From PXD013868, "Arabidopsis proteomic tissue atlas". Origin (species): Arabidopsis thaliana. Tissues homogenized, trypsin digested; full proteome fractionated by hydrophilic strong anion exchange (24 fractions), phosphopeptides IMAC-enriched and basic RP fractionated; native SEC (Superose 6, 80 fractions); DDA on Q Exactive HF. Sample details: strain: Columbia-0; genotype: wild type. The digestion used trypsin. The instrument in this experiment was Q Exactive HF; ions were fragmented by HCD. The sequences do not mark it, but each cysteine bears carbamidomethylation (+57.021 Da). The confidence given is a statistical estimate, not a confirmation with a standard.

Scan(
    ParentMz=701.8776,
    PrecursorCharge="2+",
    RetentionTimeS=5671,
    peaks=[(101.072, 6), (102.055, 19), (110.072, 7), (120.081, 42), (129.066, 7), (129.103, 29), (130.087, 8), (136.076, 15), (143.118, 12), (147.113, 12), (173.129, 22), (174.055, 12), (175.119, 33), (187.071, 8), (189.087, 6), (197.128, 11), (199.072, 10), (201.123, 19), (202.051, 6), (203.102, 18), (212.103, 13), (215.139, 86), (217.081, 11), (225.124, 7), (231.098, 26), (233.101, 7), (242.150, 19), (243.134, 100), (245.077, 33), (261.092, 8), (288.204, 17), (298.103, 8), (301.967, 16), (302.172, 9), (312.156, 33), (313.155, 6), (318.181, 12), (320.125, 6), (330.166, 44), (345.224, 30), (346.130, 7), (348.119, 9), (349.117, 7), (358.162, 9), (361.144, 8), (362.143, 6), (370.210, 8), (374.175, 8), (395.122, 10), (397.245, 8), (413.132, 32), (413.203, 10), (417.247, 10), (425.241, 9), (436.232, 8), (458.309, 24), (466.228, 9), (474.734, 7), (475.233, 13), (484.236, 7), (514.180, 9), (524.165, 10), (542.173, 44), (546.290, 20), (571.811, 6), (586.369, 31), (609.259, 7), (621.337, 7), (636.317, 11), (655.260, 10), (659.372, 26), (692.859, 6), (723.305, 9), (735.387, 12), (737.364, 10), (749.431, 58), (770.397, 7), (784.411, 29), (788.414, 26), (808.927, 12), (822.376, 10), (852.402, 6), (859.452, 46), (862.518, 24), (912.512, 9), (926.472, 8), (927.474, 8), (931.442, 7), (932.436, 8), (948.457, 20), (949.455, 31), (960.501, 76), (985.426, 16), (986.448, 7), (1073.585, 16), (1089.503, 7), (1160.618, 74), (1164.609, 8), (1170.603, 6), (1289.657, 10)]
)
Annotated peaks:
- y(1), 175.119
- y(2), 288.204
- y(3), 417.247
- y(4), 546.290
- y(5), 659.372
- y(6), 788.414
- y(7), 859.452
- y(8), 960.501
- y(9), 1073.585
- y(10), 1160.618
- y(11), 1289.657
- b(2), 243.134
- b(3), 330.166
- y(10)-H2O 2+, 571.811
- b(2)-H2O, 225.124
- b(3)-H2O, 312.156
- b(4)-H2O, 425.241
- a(2), 215.139
- a(3), 302.172
- imm(E), 102.055
Matches:
- IESLTAEIEELR, 99%
Theoretical neutral mass: 1401.7351 Da | Bonds covered: 11 of 11 | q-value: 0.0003 | Order not shown by the fragments: none